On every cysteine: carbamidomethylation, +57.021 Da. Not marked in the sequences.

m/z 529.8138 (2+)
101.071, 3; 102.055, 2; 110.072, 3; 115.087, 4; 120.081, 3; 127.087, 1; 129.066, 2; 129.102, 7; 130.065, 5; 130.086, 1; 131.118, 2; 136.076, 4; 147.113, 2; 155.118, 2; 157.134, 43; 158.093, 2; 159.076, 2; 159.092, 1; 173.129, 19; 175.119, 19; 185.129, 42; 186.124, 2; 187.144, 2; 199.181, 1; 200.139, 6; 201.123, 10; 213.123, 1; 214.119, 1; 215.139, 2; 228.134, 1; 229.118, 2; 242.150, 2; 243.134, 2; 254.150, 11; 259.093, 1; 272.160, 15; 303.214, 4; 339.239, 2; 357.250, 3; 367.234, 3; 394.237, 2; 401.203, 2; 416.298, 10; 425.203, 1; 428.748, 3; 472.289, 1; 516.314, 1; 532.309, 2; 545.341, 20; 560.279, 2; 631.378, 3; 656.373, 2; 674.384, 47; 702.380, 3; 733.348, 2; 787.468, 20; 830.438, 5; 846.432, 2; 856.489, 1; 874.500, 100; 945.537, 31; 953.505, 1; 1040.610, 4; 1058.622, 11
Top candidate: LSALEELKR 50% or LSAIEELKR 50%
The sequence fits with Ile and with Leu.
Measured neutral mass: 1057.613 Da
Ions assigned (best match): 102.055 imm E, 157.134 internal-AL-CO, 158.093 y1-NH3, 159.076 internal-SA, 173.129 a2, 175.119 y1, 185.129 internal-AL, 201.123 b2, 215.139 internal-LE-CO, 243.134 internal-LE, 254.150 b3-H2O, 259.093 internal-EE, 272.160 b3, 303.214 y2, 367.234 b4-H2O, 394.237 y6(2+), 401.203 internal-SALE, 416.298 y3, 545.341 y4, 656.373 y5-H2O, 674.384 y5, 787.468 y6, 945.537 y8, 1058.622 prec

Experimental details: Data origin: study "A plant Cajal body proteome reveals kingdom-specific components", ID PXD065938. Derived from Nicotiana benthamiana. Experimental condition: material: leaf; extract: streptavidin-enriched biotinylated proteins; treatment: biotin labelling; method: Q Exactive HF, top7; pooled peak list. Digestion: trypsin. The peak lists were processed by MaxQuant, which moves fragments of known charge to their 1+ m/z.